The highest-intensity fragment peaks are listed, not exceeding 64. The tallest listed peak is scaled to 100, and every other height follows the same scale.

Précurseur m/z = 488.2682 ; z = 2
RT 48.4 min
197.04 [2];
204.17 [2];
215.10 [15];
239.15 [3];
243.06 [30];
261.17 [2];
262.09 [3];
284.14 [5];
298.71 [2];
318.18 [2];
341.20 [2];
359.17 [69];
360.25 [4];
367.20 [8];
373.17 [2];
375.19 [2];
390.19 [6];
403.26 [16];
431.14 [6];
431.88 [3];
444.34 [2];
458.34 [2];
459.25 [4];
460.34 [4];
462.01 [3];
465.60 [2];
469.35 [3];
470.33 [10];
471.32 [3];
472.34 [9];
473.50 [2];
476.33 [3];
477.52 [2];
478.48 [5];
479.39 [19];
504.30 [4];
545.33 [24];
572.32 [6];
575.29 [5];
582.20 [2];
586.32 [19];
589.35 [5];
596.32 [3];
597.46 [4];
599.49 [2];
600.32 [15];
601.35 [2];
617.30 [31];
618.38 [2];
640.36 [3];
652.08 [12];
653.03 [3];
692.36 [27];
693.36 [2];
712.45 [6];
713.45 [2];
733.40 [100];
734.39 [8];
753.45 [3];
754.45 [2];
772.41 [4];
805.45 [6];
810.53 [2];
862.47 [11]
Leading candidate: LEFNIPSR
How sure: 99%
Next best: none
Calculated monoisotopic mass: 974.5185 Da
Intensity explained: 63%
Bond coverage: 6 of 7
Precursor neutral mass: 974.522 Da
Ion assignments: 262.09: y_2; 359.17: y_3; 472.34: y_4; 586.32: y_5; 733.40: y_6; 367.20: y_6(2+); 862.47: y_7; 243.06: b_2; 390.19: b_3; 504.30: b_4; 617.30: b_5; 600.32: b_5-17; 215.10: a_2; 589.35: a_5; 479.39: precursor-18(2+); 360.25: y_3 13C; 473.50: y_4 13C; 601.35: b_5-17 13C; 618.38: b_5 13C; 734.39: y_6 13C

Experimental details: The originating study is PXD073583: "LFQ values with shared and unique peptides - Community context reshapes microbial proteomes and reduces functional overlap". Conditions of this sample: medium: YCFA medium. Enzymatic digestion was performed using trypsin. Fragmentation technique: CID. MS2 resolution: low (0.5 m/z tolerance).